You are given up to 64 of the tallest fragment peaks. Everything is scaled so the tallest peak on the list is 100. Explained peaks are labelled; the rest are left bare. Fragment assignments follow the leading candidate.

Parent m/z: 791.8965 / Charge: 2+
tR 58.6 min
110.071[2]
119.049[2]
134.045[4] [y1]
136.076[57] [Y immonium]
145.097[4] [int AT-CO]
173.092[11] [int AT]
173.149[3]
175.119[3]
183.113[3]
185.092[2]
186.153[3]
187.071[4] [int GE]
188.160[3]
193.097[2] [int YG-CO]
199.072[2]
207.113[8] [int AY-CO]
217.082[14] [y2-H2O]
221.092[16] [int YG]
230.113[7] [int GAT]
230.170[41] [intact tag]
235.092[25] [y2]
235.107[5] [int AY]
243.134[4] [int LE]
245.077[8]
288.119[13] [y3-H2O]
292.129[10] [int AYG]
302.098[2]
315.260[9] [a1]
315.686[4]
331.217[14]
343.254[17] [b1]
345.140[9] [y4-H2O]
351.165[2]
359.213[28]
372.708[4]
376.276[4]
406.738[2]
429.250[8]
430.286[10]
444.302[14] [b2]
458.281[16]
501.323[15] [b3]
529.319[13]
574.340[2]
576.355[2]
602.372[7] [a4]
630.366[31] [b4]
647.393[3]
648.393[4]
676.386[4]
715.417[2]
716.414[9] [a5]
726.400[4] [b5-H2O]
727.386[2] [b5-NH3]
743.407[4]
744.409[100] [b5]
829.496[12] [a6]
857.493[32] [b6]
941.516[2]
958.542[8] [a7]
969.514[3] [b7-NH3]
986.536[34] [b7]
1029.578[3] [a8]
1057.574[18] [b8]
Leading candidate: (+229.16)-LTGENLEAYGATD
Match confidence: 0.99
Alternative assignments: none
Formula: C65[13C]4H108N15[15N]O26
Explained intensity: 77%
Backbone bonds with an ion: 10 of 12
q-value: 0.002
Protein: N-acetyltransferase domain-containing protein (KIW84_062917, A0A9D4W7K5)
Neutral mass: 1581.778 Da
Stretches of unproven order: Y9-A11

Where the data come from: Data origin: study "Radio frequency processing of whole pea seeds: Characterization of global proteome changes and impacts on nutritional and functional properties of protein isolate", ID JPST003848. Biological source: Lathyrus oleraceus subsp. oleraceus. Experimental condition: material: seed protein isolate. Digestion: trypsin. The peptide ions were fragmented by HCD; the mass spectrometer was Q Exactive.